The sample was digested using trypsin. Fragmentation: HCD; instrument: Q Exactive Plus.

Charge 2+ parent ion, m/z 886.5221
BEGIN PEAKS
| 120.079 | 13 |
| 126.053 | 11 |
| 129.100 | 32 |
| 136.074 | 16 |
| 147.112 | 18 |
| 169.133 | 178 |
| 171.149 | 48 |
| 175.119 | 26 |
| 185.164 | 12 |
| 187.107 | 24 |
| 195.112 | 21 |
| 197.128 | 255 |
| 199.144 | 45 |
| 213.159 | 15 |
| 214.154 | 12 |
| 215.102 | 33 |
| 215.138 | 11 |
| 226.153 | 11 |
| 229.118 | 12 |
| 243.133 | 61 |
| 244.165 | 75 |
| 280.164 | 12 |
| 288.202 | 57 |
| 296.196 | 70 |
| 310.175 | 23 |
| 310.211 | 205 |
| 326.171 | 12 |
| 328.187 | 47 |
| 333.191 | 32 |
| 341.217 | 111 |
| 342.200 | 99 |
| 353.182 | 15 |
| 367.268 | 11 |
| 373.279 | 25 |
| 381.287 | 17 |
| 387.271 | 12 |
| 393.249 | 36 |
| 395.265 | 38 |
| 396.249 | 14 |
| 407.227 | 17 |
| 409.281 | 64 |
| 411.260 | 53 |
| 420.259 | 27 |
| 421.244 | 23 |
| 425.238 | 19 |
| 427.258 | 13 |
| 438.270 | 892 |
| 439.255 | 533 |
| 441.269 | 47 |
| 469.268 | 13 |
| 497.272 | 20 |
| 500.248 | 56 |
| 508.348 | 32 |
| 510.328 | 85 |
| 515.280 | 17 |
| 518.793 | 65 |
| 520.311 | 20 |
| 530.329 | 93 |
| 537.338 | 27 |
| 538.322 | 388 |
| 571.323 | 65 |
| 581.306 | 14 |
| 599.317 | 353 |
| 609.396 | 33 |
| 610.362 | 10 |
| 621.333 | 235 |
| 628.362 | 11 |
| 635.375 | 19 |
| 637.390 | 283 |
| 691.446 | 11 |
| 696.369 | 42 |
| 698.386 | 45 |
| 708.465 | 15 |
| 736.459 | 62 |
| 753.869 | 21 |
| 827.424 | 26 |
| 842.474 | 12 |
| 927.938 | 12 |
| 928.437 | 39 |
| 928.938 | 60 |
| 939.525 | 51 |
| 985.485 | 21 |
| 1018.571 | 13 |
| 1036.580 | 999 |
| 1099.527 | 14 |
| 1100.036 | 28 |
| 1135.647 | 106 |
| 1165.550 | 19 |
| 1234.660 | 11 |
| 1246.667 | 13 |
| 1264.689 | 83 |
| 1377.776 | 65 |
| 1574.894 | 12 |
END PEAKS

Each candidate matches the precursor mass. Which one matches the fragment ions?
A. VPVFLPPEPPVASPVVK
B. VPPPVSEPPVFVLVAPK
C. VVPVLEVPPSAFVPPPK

Answer: C
Matched b and y ions: 3 for A, 3 for B and 18 for C.

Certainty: 0.99
Peak labels:
| m/z | ion |
|---|---|
| 1036.58 | y10 |
| 438.27 | y4 |
| 439.26 | PVLE internal |
| 538.32 | PVLEV internal |
| 599.32 | PPSAFV internal |
| 637.39 | b6 |
| 197.13 | VP internal |
| 310.21 | PVL internal |
| 169.13 | VP-CO internal |
| 341.22 | y3 |
| 1135.65 | y11 |
| 342.20 | VLE internal |
| 1264.69 | y12 |
| 244.17 | y2 |
| 296.20 | b3 |
| 1377.78 | y13 |
| 518.79 | y10++ |
| 409.28 | VPVL internal |
| 736.46 | b7 |
| 243.13 | LE internal |
| 500.25 | PPSAF internal |
| 939.53 | y9 |
| 171.15 | a2 |
| 441.27 | VLEV internal |
| 199.14 | b2 |
| 395.27 | b4 |
| 609.40 | a6 |
| 129.10 | y1-H2O |
| 508.35 | b5 |
| 537.34 | y5 |
| 420.26 | y4-H2O |
| 421.24 | y4-NH3 |
| 195.11 | PP internal |
| 520.31 | y5-NH3 |
| 635.38 | PVLEVP internal |
| 147.11 | y1 |
| 708.47 | a7 |
| 353.18 | PPSA internal |
| 213.16 | VL internal |
| 1018.57 | y10-H2O |
| 120.08 | imm(F) |
| 326.17 | EVP internal |
| 842.47 | y8 |
| 185.16 | VL-CO internal |
| 229.12 | EV internal |
| 367.27 | a4 |
| 215.14 | LE-CO internal |
| 226.15 | y2-H2O |